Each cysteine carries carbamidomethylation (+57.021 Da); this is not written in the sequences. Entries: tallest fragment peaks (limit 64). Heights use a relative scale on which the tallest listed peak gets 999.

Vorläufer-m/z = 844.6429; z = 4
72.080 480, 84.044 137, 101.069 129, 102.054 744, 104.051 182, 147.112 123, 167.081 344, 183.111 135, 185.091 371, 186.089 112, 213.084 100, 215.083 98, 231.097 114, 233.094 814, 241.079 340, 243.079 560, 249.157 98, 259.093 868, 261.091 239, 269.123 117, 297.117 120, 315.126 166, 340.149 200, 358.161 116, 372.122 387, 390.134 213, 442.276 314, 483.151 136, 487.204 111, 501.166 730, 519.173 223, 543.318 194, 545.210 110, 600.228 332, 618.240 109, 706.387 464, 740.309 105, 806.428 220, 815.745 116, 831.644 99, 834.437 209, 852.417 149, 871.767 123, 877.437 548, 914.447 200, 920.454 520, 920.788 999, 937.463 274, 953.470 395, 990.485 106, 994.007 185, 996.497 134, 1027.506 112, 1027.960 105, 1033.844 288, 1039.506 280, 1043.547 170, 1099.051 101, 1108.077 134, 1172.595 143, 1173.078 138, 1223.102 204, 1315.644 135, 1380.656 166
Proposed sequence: unknown
Measured neutral mass: 3374.542 Da

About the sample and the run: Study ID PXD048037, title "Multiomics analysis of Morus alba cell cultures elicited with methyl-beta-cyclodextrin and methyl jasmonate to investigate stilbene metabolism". This sample is of Morus alba origin. Lyophilized cells washed, phenol protein extraction, methanol/ammonium acetate precipitation, trypsin digestion, C18 cleanup; Agilent 1290 UHPLC with AdvanceBio Peptide mapping column, 3-40% ACN gradient, 6550 iFunnel Q-TOF, Auto MS/MS top 20, label-free. Recorded for this sample: material: suspension culture cells; extract: total protein, phenol extraction, tryptic digest. Protein cleavage by trypsin. Fragment spectra were generated by CID and measured on 6550 iFunnel Q-TOF LC/MS.